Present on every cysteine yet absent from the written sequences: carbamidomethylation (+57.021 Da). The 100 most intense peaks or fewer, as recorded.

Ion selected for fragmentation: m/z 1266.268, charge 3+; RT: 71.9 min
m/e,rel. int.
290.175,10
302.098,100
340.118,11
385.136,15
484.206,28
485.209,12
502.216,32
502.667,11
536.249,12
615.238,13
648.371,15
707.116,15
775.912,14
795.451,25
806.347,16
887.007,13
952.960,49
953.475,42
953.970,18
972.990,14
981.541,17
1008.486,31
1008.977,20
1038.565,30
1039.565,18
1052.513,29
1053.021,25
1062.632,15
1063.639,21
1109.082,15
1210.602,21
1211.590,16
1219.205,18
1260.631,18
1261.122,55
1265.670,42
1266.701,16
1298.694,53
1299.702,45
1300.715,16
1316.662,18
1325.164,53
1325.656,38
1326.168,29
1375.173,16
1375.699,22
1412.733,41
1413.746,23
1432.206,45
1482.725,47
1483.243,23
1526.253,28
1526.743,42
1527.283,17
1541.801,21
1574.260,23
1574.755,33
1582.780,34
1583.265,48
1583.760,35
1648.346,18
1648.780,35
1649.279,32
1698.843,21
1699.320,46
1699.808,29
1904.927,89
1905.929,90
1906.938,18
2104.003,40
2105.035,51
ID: DGEVTMNSTNVETTTIAQPEHENPYGSVFGGFLVR
Probability correct: 90%
Mods: none; Molecular formula: C164H250N44O58S; Theoretical neutral mass: 3795.7686 Da; Residues whose order the peaks leave open: D1-E3, N7-V11, T13-I16, A17-Q18, P19-H21, P24-Y25, S27-V28, G30-R35
Interpreted peaks: 302.098: b3; 484.206: b5-H2O; 485.209: b5-H2O M+1; 502.216: b5; 615.238: b6-H2O; 648.371: y6; 795.451: y7; 952.960: y17^2; 981.541: y9; 1008.486: y18-NH3^2; 1038.565: y10; 1039.565: y10 M+1; 1052.513: y19^2; 1053.021: y19^2 M+1; 1260.631: y23^2; 1298.694: y12; 1299.702: y12 M+1; 1300.715: y12 M+2; 1316.662: y24-NH3^2; 1325.164: y24^2; 1325.656: y24^2 M+1; 1326.168: y24^2 M+2; 1412.733: y13; 1413.746: y13 M+1; 1541.801: y14; 1574.260: y29-NH3^2; 1574.755: y29-NH3^2 M+1; 1582.780: y29^2; 1698.843: y31^2; 1904.927: y17; 1905.929: y17 M+1; 1906.938: y17 M+2; 2104.003: y19

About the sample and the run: The protease used was trypsin. Fragmentation = HCD.